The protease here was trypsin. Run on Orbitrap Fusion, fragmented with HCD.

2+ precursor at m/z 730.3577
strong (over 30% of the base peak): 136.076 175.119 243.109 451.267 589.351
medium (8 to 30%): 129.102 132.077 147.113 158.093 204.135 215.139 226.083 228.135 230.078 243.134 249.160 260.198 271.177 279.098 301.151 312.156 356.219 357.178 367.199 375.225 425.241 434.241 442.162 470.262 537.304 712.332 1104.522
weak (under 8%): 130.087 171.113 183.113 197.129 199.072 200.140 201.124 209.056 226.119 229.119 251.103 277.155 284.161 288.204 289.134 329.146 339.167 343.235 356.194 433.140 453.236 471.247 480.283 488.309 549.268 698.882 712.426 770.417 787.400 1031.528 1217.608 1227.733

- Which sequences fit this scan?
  {"NQLSTESYGLYGK": "99%"}

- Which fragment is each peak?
  y1-H2O	129.102
y1-NH3	130.087
imm(Y)	136.076
y1	147.113
y2	204.135
b2-NH3	226.083
b2	243.109
b3-NH3	339.167
b3	356.194
y3	367.199
y4	480.283
y5	537.304
y7	787.400
y10	1104.522
y11	1217.608